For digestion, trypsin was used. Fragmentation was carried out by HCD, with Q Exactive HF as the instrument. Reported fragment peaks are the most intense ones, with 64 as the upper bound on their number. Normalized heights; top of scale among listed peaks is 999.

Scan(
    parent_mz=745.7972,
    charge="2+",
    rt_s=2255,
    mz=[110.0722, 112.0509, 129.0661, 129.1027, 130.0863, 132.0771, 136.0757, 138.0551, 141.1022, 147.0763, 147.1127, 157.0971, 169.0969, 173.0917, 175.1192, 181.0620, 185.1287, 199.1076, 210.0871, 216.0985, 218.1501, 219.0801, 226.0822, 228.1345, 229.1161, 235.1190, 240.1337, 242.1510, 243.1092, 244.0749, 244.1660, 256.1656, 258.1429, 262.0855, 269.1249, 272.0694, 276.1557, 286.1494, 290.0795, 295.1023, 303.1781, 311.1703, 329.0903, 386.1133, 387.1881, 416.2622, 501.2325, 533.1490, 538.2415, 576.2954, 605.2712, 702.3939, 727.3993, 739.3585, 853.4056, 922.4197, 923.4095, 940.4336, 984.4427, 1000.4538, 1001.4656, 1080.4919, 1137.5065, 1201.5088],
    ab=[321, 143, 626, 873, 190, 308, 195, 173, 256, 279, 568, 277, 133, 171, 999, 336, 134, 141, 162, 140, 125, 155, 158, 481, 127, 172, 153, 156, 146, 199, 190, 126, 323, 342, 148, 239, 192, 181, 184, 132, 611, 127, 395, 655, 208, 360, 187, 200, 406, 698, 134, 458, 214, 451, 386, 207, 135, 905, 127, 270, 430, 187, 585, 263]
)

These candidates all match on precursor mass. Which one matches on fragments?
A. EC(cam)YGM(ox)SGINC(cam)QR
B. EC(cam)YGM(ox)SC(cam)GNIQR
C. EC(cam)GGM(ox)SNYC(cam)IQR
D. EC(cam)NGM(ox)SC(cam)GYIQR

C: EC(cam)GGM(ox)SNYC(cam)IQR.

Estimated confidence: 0.99
Assigned peaks: y1 (175.1192), y7 (940.4336), y4 (576.2954), b4-H2O (386.1133), y2 (303.1781), y10-CH4SO (1137.5065), y5 (739.3585), b3-H2O (329.0903), y6 (853.4056), y3 (416.2622), a2 (262.0855), y10 (1201.5088), b2-H2O (272.0694), y7-H2O (922.4197), b5-H2O (533.1490), imm Y (136.0757), y9-CH4SO (1080.4919), b2 (290.0795), y2-NH3 (286.1494), y7-NH3 (923.4095)